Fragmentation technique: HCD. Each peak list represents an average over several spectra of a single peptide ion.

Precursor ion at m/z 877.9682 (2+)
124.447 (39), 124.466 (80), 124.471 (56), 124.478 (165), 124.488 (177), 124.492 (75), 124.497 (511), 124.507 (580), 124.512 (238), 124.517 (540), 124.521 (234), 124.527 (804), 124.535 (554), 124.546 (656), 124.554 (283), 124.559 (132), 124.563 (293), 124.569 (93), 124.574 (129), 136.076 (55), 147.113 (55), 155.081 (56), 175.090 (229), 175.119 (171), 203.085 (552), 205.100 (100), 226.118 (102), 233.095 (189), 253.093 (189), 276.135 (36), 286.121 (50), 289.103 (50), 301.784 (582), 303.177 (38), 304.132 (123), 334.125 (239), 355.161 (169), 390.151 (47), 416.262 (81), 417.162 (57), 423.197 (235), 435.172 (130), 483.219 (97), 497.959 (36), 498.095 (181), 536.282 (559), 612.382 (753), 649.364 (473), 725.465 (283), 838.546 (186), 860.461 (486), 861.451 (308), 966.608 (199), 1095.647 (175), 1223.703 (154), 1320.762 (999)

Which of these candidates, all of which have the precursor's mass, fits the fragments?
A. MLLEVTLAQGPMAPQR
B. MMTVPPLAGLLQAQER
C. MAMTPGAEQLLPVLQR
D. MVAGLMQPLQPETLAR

MAMTPGAEQLLPVLQR, listed as C. The b and y ions that match come to 2 for A, 1 for B, 13 for C and 1 for D.

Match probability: 99%
Fragment ions: y12 1320.762, y5 612.382, b2 203.085, y6 725.465, b3 334.125, a2 175.090, y8 966.608, y7 838.546, y9 1095.647, y1 175.119, int PGAE 355.161, y11 1223.703, b4 435.172, int AMT 304.132, int PGA 226.118, int PGAEQ 483.219, y3 416.262, b4-H2O 417.162, int AMT-H2O 286.121, y2 303.177